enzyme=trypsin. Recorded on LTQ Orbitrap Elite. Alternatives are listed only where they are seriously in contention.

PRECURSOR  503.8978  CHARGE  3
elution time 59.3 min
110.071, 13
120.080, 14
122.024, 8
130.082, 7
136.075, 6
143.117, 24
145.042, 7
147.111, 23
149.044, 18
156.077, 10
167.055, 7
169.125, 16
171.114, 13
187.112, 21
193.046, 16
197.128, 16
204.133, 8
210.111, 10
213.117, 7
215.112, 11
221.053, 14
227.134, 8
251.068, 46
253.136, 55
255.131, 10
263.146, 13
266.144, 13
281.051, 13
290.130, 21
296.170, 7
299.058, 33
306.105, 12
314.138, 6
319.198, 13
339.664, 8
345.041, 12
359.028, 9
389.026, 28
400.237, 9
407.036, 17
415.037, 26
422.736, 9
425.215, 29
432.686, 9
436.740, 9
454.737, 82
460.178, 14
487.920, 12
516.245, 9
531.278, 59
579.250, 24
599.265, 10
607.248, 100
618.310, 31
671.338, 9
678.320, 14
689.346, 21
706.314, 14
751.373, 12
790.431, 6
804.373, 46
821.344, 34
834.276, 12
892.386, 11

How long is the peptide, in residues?
Residues: 14.

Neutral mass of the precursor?
Subtract 1.00728 from the m/z and multiply the result by 3: 1508.672 Da.

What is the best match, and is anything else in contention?
C[Methylthio]RPGFVDASPDTAK 99%

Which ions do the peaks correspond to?
147.111: y1 +K, 319.198: y3 +TA, 531.278: y5 +PD, 266.144: y5++, 618.310: y6 +S, 689.346: y7 +A, 804.373: y8 +D, 306.105: b2 +C[Methylthio]R, 460.178: b4 +PG, 607.248: b5 +F, 706.314: b6 +V, 821.344: b7 +D, 892.386: b8 +A, 671.338: y7-H2O, 145.042: b2-NH3++, 579.250: a5, 678.320: a6, 516.245: int(PGFVD), 120.080: immonium F

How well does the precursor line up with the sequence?
The m/z should be 503.8990 in theory, so the error is -2.4 ppm.

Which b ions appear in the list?
b2, b4, b5, b6, b7 and b8.

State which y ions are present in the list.
y1, y3, y5, y6, y7 and y8.

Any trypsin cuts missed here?
The peptide contains none.